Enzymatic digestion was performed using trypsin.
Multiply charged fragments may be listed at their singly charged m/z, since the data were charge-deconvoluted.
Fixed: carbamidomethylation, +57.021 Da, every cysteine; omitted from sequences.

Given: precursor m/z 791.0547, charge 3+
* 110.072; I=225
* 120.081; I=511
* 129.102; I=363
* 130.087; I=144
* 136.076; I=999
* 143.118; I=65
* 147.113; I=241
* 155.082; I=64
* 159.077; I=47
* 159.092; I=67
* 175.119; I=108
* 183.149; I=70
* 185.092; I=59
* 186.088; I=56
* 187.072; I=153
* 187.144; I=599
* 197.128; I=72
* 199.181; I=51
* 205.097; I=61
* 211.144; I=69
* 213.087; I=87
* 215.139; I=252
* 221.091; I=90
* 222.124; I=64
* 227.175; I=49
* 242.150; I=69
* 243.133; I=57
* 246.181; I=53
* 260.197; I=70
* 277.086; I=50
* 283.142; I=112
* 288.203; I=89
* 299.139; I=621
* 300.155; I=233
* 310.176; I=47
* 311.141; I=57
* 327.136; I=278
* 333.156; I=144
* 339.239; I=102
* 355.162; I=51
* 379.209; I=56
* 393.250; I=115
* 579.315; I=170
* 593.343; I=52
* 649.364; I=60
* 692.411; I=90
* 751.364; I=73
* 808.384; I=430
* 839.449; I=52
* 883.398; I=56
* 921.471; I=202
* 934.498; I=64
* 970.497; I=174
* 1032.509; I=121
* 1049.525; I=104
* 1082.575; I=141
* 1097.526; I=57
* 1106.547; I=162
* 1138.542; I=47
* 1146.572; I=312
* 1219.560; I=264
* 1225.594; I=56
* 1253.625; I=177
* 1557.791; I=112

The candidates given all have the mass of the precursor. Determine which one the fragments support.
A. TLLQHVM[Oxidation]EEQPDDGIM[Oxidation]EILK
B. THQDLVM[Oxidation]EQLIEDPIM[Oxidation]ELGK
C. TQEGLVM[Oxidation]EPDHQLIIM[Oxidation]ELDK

Which one? A, TLLQHVM[Oxidation]EEQPDDGIM[Oxidation]EILK. Match counts for b and y ions: 13 for A, 1 for B and 1 for C.

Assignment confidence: confident
Assignments:
110.07	imm. H
129.10	y1-H2O
130.09	y1-NH3
147.11	y1
187.14	y3 2+
197.13	b2-H2O
215.14	b2
260.20	y2
355.16	int. EQP
379.21	int. LQH
593.34	b5
649.36	y5
692.41	b6
839.45	b7
934.50	y8
1049.53	y9
1082.58	y10-CH4SO
1097.53	b9
1146.57	y10
1225.59	b10